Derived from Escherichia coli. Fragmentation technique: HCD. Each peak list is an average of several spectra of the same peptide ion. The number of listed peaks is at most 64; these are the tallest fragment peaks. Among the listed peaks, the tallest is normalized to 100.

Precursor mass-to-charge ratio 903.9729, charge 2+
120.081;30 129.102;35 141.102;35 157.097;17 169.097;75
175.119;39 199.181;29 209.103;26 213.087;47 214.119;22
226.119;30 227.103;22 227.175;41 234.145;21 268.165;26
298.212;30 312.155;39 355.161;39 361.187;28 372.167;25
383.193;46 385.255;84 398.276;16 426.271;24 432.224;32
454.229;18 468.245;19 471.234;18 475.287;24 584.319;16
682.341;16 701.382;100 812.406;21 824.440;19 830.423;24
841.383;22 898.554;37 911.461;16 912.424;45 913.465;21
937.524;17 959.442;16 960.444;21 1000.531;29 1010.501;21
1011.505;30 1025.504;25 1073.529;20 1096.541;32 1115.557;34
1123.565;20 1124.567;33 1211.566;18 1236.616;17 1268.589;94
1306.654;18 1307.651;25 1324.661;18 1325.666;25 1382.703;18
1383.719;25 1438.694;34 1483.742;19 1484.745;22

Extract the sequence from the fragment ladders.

Precursor: m/z 903.9729; charge: 2+; neutral mass: 1805.931 Da.

Take water plus a proton (19.018) as the start and read the y series from the C-terminus:
y1 175.119: +156.101 = R
y ion 841.383: +666.264 = an unread stretch
y ion 912.424: +71.041 = A
y ion 1025.504: +113.080 = L/I
y ion 1096.541: +71.037 = A
y ion 1211.566: +115.025 = D
y ion 1268.589: +57.023 = G
y ion 1438.694: +170.105 = a gap, perhaps A + V, or G + L/I
Interval from the last y ion to the full peptide (MH+): 368.24 = an unread stretch

b fragments, read from the N-terminus, starting with one proton (1.007):
b2 227.175: +226.168 = a mass that would fit L/I + L/I
b3 298.212: +71.037 = A
b ion 426.271: +128.059 = a gap, perhaps Q, or A + G

b 298.212 plus y 1438.694 differs from the neutral mass plus two protons by 71.04 = A
b 426.271 plus y 1438.694 differs from the neutral mass plus two protons by 57.02 = G
b 426.271 plus y 1268.589 differs from the neutral mass plus two protons by 113.09 = L/I

That gives <gap 226.168>AAGLGDALA<gap 666.264>R; these steps do not settle the rest. Leu and Ile weigh the same, so both are written L.

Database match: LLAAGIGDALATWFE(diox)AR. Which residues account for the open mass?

- LL: calculated 226.168, observed 226.168
- TWFE(diox)A: calculated 666.265, observed 666.264
The whole peptide comes to 1805.931 Da, against 1805.931 measured.

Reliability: 99%
Explained peaks: 175.119 -> y1; 841.383 -> y6; 912.424 -> y7; 1025.504 -> y8; 1096.541 -> y9; 1211.566 -> y10; 1268.589 -> y11; 1438.694 -> y13; 227.175 -> b2; 298.212 -> b3; 426.271 -> b5; 682.341 -> y12-H2O++; 199.181 -> a2; 398.276 -> a5; 120.081 -> imm F